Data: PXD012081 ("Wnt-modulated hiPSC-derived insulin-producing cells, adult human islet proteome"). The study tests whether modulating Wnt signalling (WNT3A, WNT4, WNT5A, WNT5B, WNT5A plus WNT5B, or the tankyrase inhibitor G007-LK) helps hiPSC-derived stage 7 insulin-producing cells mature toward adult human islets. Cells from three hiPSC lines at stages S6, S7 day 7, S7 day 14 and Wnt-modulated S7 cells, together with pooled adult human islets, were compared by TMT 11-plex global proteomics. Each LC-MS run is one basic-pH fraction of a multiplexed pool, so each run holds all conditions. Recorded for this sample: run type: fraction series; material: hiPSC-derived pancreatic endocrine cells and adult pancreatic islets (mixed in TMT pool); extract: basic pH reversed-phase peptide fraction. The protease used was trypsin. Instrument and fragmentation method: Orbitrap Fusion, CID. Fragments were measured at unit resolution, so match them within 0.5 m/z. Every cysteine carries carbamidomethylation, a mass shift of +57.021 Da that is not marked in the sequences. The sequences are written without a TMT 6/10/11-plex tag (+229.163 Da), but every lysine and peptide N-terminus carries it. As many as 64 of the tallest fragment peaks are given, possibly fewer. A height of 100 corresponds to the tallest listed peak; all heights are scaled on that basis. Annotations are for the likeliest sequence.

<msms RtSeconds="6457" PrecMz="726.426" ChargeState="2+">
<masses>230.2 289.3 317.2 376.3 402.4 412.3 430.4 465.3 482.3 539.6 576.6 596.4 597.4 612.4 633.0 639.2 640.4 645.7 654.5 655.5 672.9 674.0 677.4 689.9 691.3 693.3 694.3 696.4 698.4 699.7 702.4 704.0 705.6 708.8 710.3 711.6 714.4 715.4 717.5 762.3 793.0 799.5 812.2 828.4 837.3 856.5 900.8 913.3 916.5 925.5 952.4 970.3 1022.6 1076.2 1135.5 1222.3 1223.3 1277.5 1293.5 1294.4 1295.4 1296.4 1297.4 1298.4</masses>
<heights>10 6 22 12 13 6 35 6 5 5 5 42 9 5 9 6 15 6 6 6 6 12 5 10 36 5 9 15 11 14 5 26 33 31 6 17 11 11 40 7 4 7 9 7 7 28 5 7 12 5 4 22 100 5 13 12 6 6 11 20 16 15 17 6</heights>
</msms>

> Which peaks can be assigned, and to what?
482.3 (y4), 539.6 (y5 +G), 596.4 (y6 +G), 812.2 (y8 +SE), 925.5 (y9 +L), 1022.6 (y10 +P), 1135.5 (y11 +L), 317.2 (b1 +S), 430.4 (b2 +L), 640.4 (b4 +PL), 856.5 (b6 +SE), 465.3 (y4-NH3), 412.3 (b2-H2O), 289.3 (a1), 402.4 (a2), 612.4 (a4), 699.7 (a5), 717.5 (precursor-H2O²⁺), 597.4 (y6 13C)

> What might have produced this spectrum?
SLPLSEGGPPLR (very high)

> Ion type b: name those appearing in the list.
b1, b2, b4 and b6.